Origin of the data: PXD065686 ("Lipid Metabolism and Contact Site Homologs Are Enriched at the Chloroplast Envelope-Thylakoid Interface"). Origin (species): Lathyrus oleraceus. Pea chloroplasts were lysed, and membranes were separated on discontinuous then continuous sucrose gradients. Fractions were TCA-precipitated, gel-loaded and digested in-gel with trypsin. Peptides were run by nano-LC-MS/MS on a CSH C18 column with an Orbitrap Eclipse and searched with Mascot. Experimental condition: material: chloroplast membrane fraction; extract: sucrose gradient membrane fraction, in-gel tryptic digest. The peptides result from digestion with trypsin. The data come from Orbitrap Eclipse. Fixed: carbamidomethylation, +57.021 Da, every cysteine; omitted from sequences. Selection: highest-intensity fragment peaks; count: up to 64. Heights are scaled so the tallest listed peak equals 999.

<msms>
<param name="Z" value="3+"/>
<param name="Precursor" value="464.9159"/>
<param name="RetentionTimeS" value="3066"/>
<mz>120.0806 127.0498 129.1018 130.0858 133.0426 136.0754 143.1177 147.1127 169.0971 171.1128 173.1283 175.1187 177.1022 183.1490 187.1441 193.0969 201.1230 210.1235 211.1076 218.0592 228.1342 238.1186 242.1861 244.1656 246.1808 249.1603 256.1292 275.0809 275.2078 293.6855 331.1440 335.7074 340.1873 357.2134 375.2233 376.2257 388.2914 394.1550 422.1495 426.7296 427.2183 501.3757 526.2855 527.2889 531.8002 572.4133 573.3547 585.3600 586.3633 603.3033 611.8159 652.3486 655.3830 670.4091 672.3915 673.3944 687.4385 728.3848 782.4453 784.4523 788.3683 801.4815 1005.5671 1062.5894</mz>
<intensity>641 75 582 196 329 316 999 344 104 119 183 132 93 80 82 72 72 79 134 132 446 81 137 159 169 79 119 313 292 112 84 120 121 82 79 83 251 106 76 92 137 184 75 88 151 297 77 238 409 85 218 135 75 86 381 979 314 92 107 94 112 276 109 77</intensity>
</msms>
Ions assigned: Imm-F at 120.0806 | y1-H2O+ at 129.1018 | y1-NH3+ at 130.0858 | Imm-C(cam) at 133.0426 | a2+ at 143.1177 | y1+ at 147.1127 | b2+ at 171.1128 | int(CGG) at 275.0809 | y2+ at 275.2078 | b3+ at 331.1440 | y6-NH3++ at 335.7074 | y3+ at 388.2914 | int(CGGF) at 422.1495 | y4+ at 501.3757 | y10++ at 531.8002 | y5+ at 572.4133 | y11-NH3++ at 603.3033 | y11++ at 611.8159 | y6-NH3+ at 670.4091 | y6+ at 687.4385 | y7-NH3+ at 784.4523 | y7+ at 801.4815 | y9+ at 1005.5671 | y10+ at 1062.5894
First choice: GLCGGFNN(deam)AILKK
Confidence: 0.98
Molecular formula: C61H101N17O18S
Theoretical neutral mass: 1391.7231 Da
Mass error: +2.0 ppm
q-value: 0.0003
Measured neutral mass: 1391.726 Da
Stretches of unproven order: G1-L2, G5-F6